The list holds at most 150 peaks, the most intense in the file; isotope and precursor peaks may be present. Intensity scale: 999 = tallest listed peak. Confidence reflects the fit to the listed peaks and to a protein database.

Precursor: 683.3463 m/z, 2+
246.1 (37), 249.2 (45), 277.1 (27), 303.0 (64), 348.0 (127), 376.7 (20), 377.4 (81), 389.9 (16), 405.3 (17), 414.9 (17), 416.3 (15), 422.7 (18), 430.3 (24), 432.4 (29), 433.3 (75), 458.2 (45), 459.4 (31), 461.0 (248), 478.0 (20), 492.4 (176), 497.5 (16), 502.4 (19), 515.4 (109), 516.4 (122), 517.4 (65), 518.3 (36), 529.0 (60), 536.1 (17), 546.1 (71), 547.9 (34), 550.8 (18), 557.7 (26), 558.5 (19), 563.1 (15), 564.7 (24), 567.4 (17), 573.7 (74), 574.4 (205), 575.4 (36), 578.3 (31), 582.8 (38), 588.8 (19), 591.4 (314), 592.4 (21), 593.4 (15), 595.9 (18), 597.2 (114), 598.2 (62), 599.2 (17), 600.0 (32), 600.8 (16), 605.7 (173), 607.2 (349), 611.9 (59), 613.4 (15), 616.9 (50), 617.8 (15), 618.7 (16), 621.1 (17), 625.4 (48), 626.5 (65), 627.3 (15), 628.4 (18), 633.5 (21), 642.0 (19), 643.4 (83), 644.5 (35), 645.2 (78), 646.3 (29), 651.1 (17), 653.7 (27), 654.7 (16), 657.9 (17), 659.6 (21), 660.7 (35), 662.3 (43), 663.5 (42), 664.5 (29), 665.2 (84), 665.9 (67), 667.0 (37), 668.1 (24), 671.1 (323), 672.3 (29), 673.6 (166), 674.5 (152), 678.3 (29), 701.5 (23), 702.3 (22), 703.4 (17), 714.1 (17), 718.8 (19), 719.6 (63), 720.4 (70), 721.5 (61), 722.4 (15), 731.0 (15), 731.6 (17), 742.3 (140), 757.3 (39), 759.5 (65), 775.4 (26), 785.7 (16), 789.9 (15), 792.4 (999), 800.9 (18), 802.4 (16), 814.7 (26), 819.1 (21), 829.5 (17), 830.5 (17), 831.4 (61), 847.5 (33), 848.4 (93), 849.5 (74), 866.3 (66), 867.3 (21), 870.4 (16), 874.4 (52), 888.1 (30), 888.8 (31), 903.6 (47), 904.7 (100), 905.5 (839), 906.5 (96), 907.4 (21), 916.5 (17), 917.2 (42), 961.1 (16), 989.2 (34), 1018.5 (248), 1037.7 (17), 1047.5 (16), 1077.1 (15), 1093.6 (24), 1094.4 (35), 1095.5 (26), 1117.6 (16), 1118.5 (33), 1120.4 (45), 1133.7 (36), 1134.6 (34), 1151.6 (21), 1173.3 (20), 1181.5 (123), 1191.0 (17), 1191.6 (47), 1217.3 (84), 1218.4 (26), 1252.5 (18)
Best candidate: IAYILNADDMAR, almost certain, 99%
Molecular formula: C59H96N16O19S
Backbone bonds with an ion: 10 of 11
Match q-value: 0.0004
Protein: Aminotransferase (CLNEO_23410, A0A136WD18)
Species: Anaerotignum neopropionicum
Neutral mass: 1364.678 Da
Residues the ladder does not order: I1-A2
Peak assignments: 246.1 is y2+; 377.4 is y3+; 492.4 is y4+; 607.2 is y5+; 678.3 is y6+; 792.4 is y7+; 905.5 is y8+; 1018.5 is y9+; 1181.5 is y10+; 591.4 is y10++; 348.0 is b3+; 461.0 is b4+; 574.4 is b5+; 759.5 is b7+; 874.4 is b8+; 1191.6 is b11+; 433.3 is a4+; 575.4 is b5+ isotope; 906.5 is y8+ isotope

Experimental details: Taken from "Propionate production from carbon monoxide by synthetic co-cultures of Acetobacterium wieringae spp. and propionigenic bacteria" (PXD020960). Species in the dataset: Acetobacterium wieringae and Anaerotignum neopropionicum DSM 3847. Cell pellets lysed in SDS buffer with sonication; 60 µg protein run shortly on SDS-PAGE, lane cut into four slices, reduced, alkylated, in-gel trypsin digested, C18 cleanup; nanoLC C18 reversed phase, LTQ-Orbitrap XL positive mode, data-dependent CID MS/MS, label-free quantitation. Digested with trypsin. The technique used to fragment the peptides was CID. Fragments were measured at unit resolution, so match them within 0.5 m/z.